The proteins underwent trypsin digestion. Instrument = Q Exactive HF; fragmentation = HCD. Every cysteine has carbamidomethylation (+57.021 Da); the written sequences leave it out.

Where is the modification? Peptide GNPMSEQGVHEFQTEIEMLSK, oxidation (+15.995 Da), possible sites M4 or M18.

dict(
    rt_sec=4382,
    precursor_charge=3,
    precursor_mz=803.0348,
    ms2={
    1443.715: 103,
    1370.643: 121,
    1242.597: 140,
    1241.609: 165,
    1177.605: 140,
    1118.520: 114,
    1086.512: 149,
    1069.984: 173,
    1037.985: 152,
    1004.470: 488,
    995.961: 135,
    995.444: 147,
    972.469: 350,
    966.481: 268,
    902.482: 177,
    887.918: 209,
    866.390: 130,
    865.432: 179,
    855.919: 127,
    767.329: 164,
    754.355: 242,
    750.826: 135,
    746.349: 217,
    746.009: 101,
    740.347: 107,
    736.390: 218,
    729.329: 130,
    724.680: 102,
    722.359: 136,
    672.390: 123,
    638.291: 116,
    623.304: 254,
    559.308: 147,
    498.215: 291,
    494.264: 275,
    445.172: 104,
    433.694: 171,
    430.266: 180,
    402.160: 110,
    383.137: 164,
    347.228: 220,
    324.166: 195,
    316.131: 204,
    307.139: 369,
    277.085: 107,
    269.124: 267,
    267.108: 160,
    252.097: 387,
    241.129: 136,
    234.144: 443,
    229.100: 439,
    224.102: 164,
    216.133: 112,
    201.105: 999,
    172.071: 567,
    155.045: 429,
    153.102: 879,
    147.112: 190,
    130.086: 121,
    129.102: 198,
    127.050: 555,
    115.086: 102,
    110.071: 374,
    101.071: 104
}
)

Localized to M18: GNPMSEQGVHEFQTEIEM[Oxidation]LSK. Localization to M18 is in line with y4 at 494.264, y8 at 966.481 and y17^2+ at 1004.470; localization to M4 is not.

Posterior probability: 99%
Assignments:
* 147.112 = y1
* 234.144 = y2
* 347.228 = y3
* 494.264 = y4
* 623.304 = y5
* 736.390 = y6
* 865.432 = y7
* 966.481 = y8
* 1241.609 = y10
* 1370.643 = y11
* 754.355 = y12^2+
* 1004.470 = y17^2+
* 1069.984 = y18^2+
* 1118.520 = y19^2+
* 746.009 = y19^3+
* 172.071 = b2
* 269.124 = b3
* 129.102 = y1-18
* 130.086 = y1-17
* 216.133 = y2-18
* 430.266 = y4-64
* 559.308 = y5-64
* 672.390 = y6-64
* 902.482 = y8-64
* 1177.605 = y10-64
* 1443.715 = y12-64
* 722.359 = y12-64^2+
* 887.918 = y15-17^2+
* 972.469 = y17-64^2+
* 995.961 = y17-17^2+
* 1037.985 = y18-64^2+
* 1086.512 = y19-64^2+
* 155.045 = b2-17
* 252.097 = b3-17
* 383.137 = b4-17
* 241.129 = a3
* 201.105 = PM-28 internal
* 229.100 = PM internal
* 267.108 = HE internal
* 277.085 = EM[Oxidation] internal
* 316.131 = PMS internal
* 402.160 = SEQG internal
* 445.172 = PMSE internal
* 101.071 = immonium Q
* 110.071 = immonium H
* 746.349 = y19^3+ isotope